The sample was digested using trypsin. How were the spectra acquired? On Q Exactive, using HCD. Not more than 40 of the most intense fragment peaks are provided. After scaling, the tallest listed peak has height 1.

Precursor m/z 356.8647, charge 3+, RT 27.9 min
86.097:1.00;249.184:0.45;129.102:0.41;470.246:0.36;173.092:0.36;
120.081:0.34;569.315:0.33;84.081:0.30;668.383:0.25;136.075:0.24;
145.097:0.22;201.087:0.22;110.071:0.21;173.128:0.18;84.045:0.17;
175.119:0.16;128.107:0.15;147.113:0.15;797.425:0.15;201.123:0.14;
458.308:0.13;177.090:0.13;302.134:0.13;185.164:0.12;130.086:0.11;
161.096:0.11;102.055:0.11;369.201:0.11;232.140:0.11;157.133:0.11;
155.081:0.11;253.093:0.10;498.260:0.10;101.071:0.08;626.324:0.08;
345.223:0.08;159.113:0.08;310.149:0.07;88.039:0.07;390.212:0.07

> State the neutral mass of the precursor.
The expression (m/z − 1.00728) × 3 evaluates to 1067.572 Da.

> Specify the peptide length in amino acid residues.
Residue count: 10.

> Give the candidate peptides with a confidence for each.
  VTAEVVTHGR (very strong, 99%)

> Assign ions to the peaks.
{"175.119": "y1+", "232.140": "y2+", "369.201": "y3+", "470.246": "y4+", "569.315": "y5+", "668.383": "y6+", "797.425": "y7+", "201.123": "b2+", "390.212": "y7-H2O++", "173.128": "a2+", "302.134": "int. TAE", "84.045": "imm. E-H2O", "102.055": "imm. E", "110.071": "imm. H"}

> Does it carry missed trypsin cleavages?
The peptide contains none.

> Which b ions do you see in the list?
b2.

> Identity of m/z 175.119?
Peak m/z 175.119 -> y1+: the last residue (R), charge 1+.

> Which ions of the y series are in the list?
y1, y2, y3, y4, y5, y6 and y7.